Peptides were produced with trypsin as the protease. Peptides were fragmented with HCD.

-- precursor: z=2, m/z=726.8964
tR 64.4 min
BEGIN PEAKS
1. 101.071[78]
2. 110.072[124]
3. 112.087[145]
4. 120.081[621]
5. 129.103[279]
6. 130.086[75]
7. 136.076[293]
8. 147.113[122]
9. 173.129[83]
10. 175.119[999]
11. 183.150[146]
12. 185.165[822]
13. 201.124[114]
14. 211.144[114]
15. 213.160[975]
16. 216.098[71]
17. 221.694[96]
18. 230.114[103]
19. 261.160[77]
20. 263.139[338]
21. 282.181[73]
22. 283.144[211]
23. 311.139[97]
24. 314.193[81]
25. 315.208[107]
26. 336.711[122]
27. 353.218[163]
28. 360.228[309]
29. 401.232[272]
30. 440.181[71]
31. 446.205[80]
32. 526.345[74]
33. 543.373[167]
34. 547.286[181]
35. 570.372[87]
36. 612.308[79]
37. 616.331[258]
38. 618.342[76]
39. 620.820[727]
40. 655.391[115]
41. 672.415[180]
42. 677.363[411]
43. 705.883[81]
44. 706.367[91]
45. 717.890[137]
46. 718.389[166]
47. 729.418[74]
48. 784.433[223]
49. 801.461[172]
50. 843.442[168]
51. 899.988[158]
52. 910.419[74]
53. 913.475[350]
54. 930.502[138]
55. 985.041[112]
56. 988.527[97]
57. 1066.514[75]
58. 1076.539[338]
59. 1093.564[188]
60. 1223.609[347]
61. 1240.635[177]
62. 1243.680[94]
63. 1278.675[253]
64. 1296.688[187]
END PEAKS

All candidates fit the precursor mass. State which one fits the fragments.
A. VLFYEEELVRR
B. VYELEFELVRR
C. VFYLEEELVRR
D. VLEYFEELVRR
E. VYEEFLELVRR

A. Counting the matched b and y ions gives 16 for A, 8 for B, 10 for C, 12 for D and 8 for E.

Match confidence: 99%
Peaks accounted for: {"112.087": "imm(R-NH3)", "120.081": "imm(F)", "136.076": "imm(Y)", "175.119": "y1", "185.165": "a2", "213.160": "b2", "261.160": "internal LF", "283.144": "internal FY-CO", "311.139": "internal FY", "314.193": "y2-NH3", "336.711": "y5 2+", "360.228": "b3", "401.232": "y6 2+", "440.181": "internal FYE", "526.345": "y4-NH3", "543.373": "y4", "547.286": "y8 2+", "612.308": "y9-NH3 2+", "620.820": "y9 2+", "655.391": "y5-NH3", "672.415": "y5", "677.363": "y10 2+", "717.890": "p-H2O 2+", "718.389": "p-NH3 2+", "784.433": "y6-NH3", "801.461": "y6", "910.419": "b7", "913.475": "y7-NH3", "930.502": "y7", "1076.539": "y8-NH3", "1093.564": "y8", "1223.609": "y9-NH3", "1240.635": "y9", "1278.675": "b10"}